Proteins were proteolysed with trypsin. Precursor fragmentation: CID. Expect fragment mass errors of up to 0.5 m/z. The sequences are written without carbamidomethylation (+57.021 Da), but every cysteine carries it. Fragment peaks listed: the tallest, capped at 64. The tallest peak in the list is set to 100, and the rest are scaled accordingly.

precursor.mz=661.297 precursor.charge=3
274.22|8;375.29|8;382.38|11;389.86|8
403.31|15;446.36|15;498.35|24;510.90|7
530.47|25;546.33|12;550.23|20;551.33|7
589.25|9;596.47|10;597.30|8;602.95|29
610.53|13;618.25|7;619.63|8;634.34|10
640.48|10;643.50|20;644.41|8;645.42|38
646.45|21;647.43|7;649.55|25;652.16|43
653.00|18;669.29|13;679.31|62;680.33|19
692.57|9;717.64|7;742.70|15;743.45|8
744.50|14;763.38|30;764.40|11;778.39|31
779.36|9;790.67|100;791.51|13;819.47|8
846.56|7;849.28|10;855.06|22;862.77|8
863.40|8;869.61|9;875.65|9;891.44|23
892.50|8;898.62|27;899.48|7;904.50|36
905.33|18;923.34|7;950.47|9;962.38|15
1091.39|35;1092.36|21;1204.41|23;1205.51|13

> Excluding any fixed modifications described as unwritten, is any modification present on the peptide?
Yes, modified as follows: oxidation on M14.

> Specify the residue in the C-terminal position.
The residue is arginine (R).

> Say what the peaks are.
| m/z | ion |
|---|---|
| 274.22 | y(2) +VR |
| 403.31 | y(3) +E |
| 550.23 | y(4) +M(+15.99) |
| 679.31 | y(5) +E |
| 778.39 | y(6) +V |
| 389.86 | y(6)²⁺ |
| 891.44 | y(7) +L |
| 446.36 | y(7)²⁺ |
| 510.90 | y(8)²⁺ +E |
| 819.47 | y(13)²⁺ |
| 862.77 | y(14)²⁺ +S |
| 898.62 | y(15)²⁺ +A |
| 589.25 | b(6) |
| 849.28 | b(8) +EM |
| 962.38 | b(9) +L |
| 1091.39 | b(10) +E |
| 546.33 | b(10)²⁺ |
| 1204.41 | b(11) +L |
| 602.95 | b(11)²⁺ |
| 652.16 | b(12)²⁺ +V |
| 790.67 | b(14)²⁺ +EM(+15.99) |
| 855.06 | b(15)²⁺ +E |
| 904.50 | b(16)²⁺ +V |
| 643.50 | b(12)-H2O²⁺ |
| 551.33 | y(4) isotope |
| 680.33 | y(5) isotope |
| 779.36 | y(6) isotope |
| 892.50 | y(7) isotope |
| 1092.36 | b(10) isotope |
| 1205.51 | b(11) isotope |

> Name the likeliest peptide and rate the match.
{"ADASDEEMLELVEM(+15.99)EVR": 0.99}

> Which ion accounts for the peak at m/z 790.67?
Ion: b(14)²⁺. m/z: 790.67. Corresponds to the first 14 residues (ADASDEEMLELVEM), charge 2+.

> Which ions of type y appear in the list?
y2, y3, y4, y5, y6, y7, y8, y13, y14 and y15.

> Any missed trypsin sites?
No missed cleavages.